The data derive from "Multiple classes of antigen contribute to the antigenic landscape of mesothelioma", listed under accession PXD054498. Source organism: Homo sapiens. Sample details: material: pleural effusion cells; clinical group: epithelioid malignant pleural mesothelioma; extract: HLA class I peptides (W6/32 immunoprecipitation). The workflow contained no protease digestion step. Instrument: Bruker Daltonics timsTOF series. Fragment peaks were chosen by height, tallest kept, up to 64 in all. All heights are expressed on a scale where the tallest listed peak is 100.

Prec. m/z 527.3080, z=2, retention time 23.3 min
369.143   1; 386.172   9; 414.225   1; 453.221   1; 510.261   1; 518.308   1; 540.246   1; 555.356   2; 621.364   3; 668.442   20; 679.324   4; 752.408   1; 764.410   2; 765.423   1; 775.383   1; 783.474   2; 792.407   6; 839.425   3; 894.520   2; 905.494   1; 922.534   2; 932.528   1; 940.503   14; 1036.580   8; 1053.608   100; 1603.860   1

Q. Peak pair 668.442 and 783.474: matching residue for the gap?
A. With a residue mass of 115.027, aspartate (D) matches the gap of 115.032.

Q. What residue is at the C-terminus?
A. The residue is leucine or isoleucine (L/I).

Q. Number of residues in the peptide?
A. Number of residues: 9.

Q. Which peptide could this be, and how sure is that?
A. NRDPGRLIL
Reliability: 0.99

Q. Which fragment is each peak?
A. 369.14 b3-17, 386.17 b3, 518.31 precursor-18^2, 540.25 b5, 668.44 y6, 679.32 b6-17, 783.47 y7, 792.41 b7-17, 894.52 a8, 905.49 b8-17, 922.53 b8, 1053.61 precursor